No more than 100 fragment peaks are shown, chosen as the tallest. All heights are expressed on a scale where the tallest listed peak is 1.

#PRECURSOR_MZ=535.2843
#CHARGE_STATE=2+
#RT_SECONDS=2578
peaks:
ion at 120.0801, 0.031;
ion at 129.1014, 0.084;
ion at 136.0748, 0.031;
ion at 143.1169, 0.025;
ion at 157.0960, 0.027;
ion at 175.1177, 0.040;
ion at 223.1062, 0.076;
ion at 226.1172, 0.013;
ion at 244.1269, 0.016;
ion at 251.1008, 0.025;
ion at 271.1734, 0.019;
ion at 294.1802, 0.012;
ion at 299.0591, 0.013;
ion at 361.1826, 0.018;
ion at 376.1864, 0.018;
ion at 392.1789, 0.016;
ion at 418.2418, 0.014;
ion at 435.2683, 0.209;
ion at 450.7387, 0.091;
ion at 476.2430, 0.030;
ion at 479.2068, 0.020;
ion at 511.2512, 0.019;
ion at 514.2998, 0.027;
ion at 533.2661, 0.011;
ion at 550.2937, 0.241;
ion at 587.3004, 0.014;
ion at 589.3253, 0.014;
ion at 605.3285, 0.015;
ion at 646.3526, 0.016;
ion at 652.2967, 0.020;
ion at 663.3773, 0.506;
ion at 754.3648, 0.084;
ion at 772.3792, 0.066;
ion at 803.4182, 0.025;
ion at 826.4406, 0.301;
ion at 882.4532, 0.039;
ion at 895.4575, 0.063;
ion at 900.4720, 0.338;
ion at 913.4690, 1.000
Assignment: GVSYLDFIR
Probability: 0.99
Other candidates: none found
Calculated mass: 1068.5604 Da | Error: -5.9 ppm | Backbone bonds with an ion: 6 of 8 | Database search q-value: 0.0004 | Source protein: Peptidase M16C associated domain-containing protein (PPAR00522_LOCUS9137, A0A7S0UV25) | Protein positions: 215-223 | Order not shown by the fragments: G1-V2, F7-I8
Matched peaks:
175.12 y1 +R
435.27 y3 +FI
550.29 y4 +D
663.38 y5 +L
826.44 y6 +Y
913.47 y7 +S
157.10 b2 +GV
244.13 b3 +S
895.46 b8
271.17 y2-NH3
418.24 y3-NH3
533.27 y4-NH3
646.35 y5-NH3
226.12 b3-H2O
129.10 a2
223.11 int. SY-CO
251.10 int. SY
376.19 int. LDF
392.18 int. YLD
479.21 int. SYLD
120.08 imm F
136.07 imm Y

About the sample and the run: The sample comes from Polytomella sp. SAG 198.80. The sample: strain: SAG 198.80; material: cells; medium: HAP medium with acetate (1 gC/L); time: exponential growth phase. Digested with trypsin. Measured on Q Exactive HF.